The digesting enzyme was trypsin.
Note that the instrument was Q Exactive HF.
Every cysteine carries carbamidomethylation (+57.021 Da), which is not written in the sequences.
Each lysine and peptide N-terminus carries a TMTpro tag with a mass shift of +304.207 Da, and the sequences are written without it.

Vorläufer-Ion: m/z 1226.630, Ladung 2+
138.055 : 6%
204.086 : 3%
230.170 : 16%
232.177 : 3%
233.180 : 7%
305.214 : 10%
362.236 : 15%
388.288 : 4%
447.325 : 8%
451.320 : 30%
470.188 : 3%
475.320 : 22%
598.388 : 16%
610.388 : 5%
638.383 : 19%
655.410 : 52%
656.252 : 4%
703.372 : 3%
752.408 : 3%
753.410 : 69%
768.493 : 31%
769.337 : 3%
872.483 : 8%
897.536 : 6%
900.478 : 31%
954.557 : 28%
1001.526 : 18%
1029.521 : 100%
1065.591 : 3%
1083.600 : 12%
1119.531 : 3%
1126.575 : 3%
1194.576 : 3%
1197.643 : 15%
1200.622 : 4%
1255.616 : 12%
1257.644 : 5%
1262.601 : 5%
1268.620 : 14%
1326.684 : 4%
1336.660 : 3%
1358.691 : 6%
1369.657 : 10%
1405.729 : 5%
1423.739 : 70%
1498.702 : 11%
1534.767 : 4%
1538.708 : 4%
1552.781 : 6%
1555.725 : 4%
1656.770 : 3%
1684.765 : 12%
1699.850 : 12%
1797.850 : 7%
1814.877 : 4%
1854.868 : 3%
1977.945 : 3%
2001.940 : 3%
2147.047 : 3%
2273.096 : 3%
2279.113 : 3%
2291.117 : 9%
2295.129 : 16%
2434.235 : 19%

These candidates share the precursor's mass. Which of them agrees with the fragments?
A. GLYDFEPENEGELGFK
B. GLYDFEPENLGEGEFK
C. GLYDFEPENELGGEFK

A (GLYDFEPENEGELGFK).

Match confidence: confident
Ions assigned: 1029.521 [b6], 1423.739 [y10], 753.410 [b4], 655.410 [y3], 768.493 [y4], 900.478 [b5], 451.320 [y1], 954.557 [y6], 475.320 [b2], 638.383 [b3], 1001.526 [a6], 598.388 [y2], 1197.643 [y8], 362.236 [b1], 1684.765 [b12], 1083.600 [y7], 1699.850 [y12], 1255.616 [b8], 1498.702 [b10], 305.214 [tag ion], 1369.657 [b9], 447.325 [a2], 872.483 [a5], 1797.850 [b13], 1552.781 [y11], 897.536 [y5], 1405.729 [y10-18], 610.388 [a3], 1534.767 [y11-18], 1814.877 [y13], 656.252 [int PENEGE], 1555.725 [b11], 1326.684 [y9], 1538.708 [b11-17], 1065.591 [y7-18], 1854.868 [b14], 703.372 [y10-18^2+], 1126.575 [b7], 470.188 [int EPEN], 1656.770 [a12], 1977.945 [y14], 2001.940 [b15]